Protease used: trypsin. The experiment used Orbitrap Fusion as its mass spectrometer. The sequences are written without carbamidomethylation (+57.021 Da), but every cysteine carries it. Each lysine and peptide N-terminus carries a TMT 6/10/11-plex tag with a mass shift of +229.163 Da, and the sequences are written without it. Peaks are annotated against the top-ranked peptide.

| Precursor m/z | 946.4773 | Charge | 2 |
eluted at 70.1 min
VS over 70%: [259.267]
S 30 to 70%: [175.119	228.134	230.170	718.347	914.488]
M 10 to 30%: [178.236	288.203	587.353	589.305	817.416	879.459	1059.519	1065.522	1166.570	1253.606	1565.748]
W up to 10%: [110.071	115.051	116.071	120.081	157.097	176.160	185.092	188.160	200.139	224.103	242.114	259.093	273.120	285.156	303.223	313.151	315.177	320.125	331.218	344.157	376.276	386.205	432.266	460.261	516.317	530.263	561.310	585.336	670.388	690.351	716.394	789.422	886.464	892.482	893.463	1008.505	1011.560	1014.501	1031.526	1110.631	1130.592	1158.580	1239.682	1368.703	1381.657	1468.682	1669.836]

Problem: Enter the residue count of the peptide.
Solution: A total of 14 residues.

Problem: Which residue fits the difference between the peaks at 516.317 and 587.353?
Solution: The gap amounts to 71.036; the matching residue is alanine (A) at residue mass 71.037.

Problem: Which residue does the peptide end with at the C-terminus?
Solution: R (arginine).

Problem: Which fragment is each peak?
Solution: y1 = 175.119, whole tag = 230.170, y2-NH3 = 273.120, a1 = 303.223, b1 = 331.218, y3-NH3 = 386.205, a2 = 432.266, b2 = 460.261, y4 = 516.317, a3 = 561.310, y5 = 587.353, b3 = 589.305, y6-CH4SO = 670.388, a4 = 690.351, b4 = 718.347, a5 = 789.422, b5 = 817.416, prec-CH4SO++ = 914.488, y9-CH4SO = 1011.560, a7 = 1031.526, b7 = 1059.519, y10-CH4SO = 1110.631, a8 = 1130.592, b8 = 1158.580

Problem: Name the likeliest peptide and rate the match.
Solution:
- TEEEVQNVM[Oxidation]AILDR - fairly confident, 90%